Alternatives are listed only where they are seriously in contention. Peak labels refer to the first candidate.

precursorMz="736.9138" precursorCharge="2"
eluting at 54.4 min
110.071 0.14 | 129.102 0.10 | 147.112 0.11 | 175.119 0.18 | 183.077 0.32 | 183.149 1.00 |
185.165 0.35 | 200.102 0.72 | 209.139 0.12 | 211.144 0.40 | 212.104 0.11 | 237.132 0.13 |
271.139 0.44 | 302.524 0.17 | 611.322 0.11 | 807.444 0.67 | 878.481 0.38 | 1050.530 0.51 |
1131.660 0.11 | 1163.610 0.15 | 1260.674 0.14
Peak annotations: 175.119 is y1 | 611.322 is y5 | 807.444 is y7 | 878.481 is y8 | 1050.530 is y10 | 1163.610 is y11 | 1260.674 is y12 | 185.165 is a2 | 183.149 is IP-CO internal | 209.139 is VH-CO internal | 211.144 is IP internal | 237.132 is VH internal | 110.071 is imm H
Possible sequences:
1) VIPLGDAPVEAVHR - confident, 99%
Formula: C66H109N19O19
Precursor mass error: -1.1 ppm
Matched intensity: 67%
Cleavages seen: 7 of 13
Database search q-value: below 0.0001
Stretches of unproven order: V1-I2, G5-D6, P8-V9, E10-H13

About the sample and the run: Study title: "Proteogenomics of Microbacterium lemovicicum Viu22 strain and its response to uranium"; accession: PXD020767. Material from Microbacterium sp. LEw-1055 was analysed. Conditions of this sample: strain: Viu22. Protease: trypsin. Data acquired on Q Exactive HF.